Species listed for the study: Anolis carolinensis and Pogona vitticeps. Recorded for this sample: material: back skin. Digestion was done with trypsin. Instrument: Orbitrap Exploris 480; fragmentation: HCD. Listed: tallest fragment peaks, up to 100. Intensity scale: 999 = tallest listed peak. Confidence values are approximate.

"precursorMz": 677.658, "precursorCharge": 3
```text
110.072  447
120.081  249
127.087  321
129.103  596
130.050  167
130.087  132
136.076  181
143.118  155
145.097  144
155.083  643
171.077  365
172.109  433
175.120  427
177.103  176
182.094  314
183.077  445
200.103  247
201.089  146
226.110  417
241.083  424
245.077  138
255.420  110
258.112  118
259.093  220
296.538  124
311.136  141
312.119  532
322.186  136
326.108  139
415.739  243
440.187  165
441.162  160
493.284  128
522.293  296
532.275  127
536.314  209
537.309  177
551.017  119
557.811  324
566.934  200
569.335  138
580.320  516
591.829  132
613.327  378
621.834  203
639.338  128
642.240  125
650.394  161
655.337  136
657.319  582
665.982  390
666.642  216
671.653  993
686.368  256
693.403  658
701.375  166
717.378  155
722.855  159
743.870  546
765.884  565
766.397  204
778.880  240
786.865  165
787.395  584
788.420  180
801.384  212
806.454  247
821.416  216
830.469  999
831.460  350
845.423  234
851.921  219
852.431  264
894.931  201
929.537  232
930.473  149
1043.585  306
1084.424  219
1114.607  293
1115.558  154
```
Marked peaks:
y1+	175.120
y2+	322.186
y3+	493.284
y4+	580.320
y5+	693.403
y6+	830.469
y6++	415.739
y7+	929.537
y8+	1043.585
y8++	522.293
y9+	1114.607
y9++	557.811
y10++	621.834
y11++	686.368
y12++	743.870
y13++	787.395
y14++	851.921
b2+	200.103
y10-NH3++	613.327
y13-NH3++	778.880
b2-H2O+	182.094
b2-NH3+	183.077
b3-H2O+	311.136
b3-NH3+	312.119
b4-NH3+	441.162
b6-H2O+	642.240
b10-H2O+	1084.424
a2+	172.109
precursor-H2O+++	671.653
internal AE	201.089
internal EE-H2O	241.083
internal DE	245.077
internal EE	259.093
imm H	110.072
imm F	120.081
Potential peptides:
- QAEESDEQANVHLSK[+43.0058]FR (confidence 90%)
Molecular formula: C84H131N27O32; Calculated monoisotopic mass: 2029.9453 Da; Intensity explained: 54%; Source protein: Myosin-3 (LOC110075072, A0ABM5FM89); Protein positions: 1920-1936; Protein's organism: Pogona vitticeps; Neutral mass: 2029.952 Da; Residues the ladder does not order: Q1-A2